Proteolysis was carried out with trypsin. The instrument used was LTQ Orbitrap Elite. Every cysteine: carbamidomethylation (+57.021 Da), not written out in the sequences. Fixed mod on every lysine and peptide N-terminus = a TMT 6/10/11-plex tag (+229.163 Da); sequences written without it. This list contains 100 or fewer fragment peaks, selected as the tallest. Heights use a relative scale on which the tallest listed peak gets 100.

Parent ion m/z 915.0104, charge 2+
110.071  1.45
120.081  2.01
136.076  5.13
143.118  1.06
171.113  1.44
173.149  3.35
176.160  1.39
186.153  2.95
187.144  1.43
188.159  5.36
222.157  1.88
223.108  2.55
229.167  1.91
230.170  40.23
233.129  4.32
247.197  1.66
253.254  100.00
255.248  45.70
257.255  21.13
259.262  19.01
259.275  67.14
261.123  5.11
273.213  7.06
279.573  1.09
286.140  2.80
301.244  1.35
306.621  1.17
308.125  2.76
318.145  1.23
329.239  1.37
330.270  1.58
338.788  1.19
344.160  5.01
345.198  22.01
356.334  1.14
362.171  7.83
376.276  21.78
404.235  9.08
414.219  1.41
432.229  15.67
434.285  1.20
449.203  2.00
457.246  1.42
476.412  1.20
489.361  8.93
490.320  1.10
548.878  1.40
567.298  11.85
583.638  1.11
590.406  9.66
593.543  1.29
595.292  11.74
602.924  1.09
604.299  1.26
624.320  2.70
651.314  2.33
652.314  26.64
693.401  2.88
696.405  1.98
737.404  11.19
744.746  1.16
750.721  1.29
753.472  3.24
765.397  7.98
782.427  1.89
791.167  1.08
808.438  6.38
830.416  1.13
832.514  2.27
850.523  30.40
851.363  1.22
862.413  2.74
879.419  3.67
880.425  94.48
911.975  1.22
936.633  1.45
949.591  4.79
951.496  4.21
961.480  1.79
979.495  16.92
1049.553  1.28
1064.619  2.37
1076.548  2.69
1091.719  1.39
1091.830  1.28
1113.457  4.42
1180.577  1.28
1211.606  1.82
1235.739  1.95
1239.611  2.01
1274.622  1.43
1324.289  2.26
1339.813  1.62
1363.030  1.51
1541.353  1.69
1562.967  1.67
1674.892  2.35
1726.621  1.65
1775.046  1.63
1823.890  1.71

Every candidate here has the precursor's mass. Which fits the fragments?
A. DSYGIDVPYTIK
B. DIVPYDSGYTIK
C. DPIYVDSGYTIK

Answer: A

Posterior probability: 0.99
Explained peaks:
* 880.425 = b6
* 230.170 = intact tag
* 850.523 = y5
* 652.314 = b4
* 345.198 = b1
* 376.276 = y1
* 979.495 = b7
* 432.229 = b2
* 567.298 = a3
* 595.292 = b3
* 737.404 = a5
* 590.406 = y3
* 404.235 = a2
* 489.361 = y2
* 765.397 = b5
* 362.171 = PYT internal
* 136.076 = immonium Y
* 261.123 = PY internal
* 344.160 = PYT-18 internal
* 949.591 = y6
* 233.129 = PY-28 internal
* 951.496 = a7
* 753.472 = y4
* 286.140 = GID internal
* 308.125 = SYG internal
* 862.413 = b6-18
* 624.320 = a4
* 1076.548 = b8
* 1064.619 = y7
* 832.514 = y5-18
* 1239.611 = b9
* 449.203 = YGID internal
* 961.480 = b7-18
* 171.113 = GI internal
* 414.219 = b2-18
* 143.118 = GI-28 internal